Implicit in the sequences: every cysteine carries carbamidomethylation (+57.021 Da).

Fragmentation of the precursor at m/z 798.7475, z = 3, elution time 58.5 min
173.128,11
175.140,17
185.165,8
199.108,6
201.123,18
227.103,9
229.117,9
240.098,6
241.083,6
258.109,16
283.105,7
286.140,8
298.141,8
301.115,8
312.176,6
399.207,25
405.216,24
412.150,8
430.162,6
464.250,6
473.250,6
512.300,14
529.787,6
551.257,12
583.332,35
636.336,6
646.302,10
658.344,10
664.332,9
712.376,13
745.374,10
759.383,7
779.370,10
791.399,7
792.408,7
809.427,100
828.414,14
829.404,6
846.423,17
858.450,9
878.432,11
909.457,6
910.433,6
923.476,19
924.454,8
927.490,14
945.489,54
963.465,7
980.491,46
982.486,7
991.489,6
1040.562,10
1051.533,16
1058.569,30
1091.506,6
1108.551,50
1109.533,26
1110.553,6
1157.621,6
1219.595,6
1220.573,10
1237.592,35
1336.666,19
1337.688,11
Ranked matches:
1. VTVDKDSTVIVEGAGNPEAISHR 99%
Modified residues: none
Elemental formula: C101H168N30O37
Precursor mass error: +0.8 ppm
Source protein: Chaperonin GroEL (groEL, Q04IQ3)
Position in protein: 321-343
Organism: Streptococcus pneumoniae
Neutral mass: 2393.221 Da
Residues whose order the peaks leave open: V1-T2, V3-D6
Annotation: a2+ = 173.128, internal PE-CO = 199.108, b2+ = 201.123, internal PE = 227.103, internal VE = 229.117, internal EGA-H2O = 240.098, internal EGA = 258.109, internal VEG = 286.140, internal PEA = 298.141, y2+ = 312.176, y3+ = 399.207, y7++ = 405.216, b9-H2O++ = 464.250, b9++ = 473.250, y4+ = 512.300, b10++ = 529.787, y5+ = 583.332, b6+ = 658.344, y6+ = 712.376, b7+ = 745.374, y7-NH3+ = 792.408, y7+ = 809.427, b8-H2O+ = 828.414, b8-NH3+ = 829.404, b8+ = 846.423, y8+ = 923.476, b9-H2O+ = 927.490, b9+ = 945.489, y9-NH3+ = 963.465, y9+ = 980.491, b10-H2O+ = 1040.562, y10+ = 1051.533, b10+ = 1058.569, y11-NH3+ = 1091.506, y11+ = 1108.551, b22++ = 1110.553, b11+ = 1157.621, y12-H2O+ = 1219.595, y12-NH3+ = 1220.573, y12+ = 1237.592, y13+ = 1336.666

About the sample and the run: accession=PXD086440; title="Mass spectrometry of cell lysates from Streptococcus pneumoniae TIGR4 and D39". The study covers Streptococcus pneumoniae TIGR4 and Streptococcus pneumoniae D39. Proteolytic enzyme: trypsin. The spectra were recorded on Q Exactive HF.